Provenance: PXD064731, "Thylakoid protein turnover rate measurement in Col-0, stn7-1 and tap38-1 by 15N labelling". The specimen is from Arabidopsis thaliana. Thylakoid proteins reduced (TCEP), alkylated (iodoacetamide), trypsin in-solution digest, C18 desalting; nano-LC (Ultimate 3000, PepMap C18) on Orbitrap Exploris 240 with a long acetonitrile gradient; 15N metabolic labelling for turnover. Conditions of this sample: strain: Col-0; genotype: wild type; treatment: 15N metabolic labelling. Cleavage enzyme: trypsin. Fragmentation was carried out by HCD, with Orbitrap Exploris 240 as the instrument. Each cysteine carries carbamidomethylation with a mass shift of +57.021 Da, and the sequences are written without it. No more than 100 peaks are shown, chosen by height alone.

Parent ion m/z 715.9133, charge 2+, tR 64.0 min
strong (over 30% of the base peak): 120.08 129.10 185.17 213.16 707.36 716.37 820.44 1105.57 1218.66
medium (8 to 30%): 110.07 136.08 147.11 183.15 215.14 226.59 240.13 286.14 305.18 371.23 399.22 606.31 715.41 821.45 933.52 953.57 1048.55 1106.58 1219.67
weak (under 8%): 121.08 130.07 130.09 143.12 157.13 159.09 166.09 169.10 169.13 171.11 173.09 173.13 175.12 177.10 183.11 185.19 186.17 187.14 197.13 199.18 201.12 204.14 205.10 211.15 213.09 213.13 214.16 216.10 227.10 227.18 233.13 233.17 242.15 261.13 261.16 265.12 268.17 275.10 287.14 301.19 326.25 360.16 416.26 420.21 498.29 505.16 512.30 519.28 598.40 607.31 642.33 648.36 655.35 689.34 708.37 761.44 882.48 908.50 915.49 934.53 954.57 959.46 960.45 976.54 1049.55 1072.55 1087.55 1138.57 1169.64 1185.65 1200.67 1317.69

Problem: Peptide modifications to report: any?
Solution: Yes, it carries deamidation on N11.

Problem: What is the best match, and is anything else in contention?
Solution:
* LVLGDIITSVN(+0.98)GTK: 99%

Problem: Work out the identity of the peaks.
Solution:
- y(1)-H2O+, 129.10
- y(1)-NH3+, 130.09
- int(LG-CO), 143.12
- y(1)+, 147.11
- int(LG), 171.11
- a(2)+, 185.17
- a(2)+ M+1, 186.17
- int(IT-CO), 187.14
- int(IT-H2O), 197.13
- int(II-CO), 199.18
- b(2)+, 213.16
- b(2)+ M+1, 214.16
- int(IT), 215.14
- int(II), 227.18
- int(LGD), 286.14
- y(3)+, 305.18
- b(3)+, 326.25
- int(LGDI), 399.22
- y(4)+, 420.21
- b(5)+, 498.29
- y(5)+, 519.28
- y(6)+, 606.31
- y(7)-H2O+, 689.34
- y(7)+, 707.36
- y(7)+ M+1, 708.37
- y(8)+, 820.44
- y(8)+ M+1, 821.45
- y(9)+, 933.52
- y(9)+ M+1, 934.53
- y(10)+, 1048.55
- y(10)+ M+1, 1049.55
- y(11)+, 1105.57
- y(11)+ M+1, 1106.58
- y(12)+, 1218.66
- y(12)+ M+1, 1219.67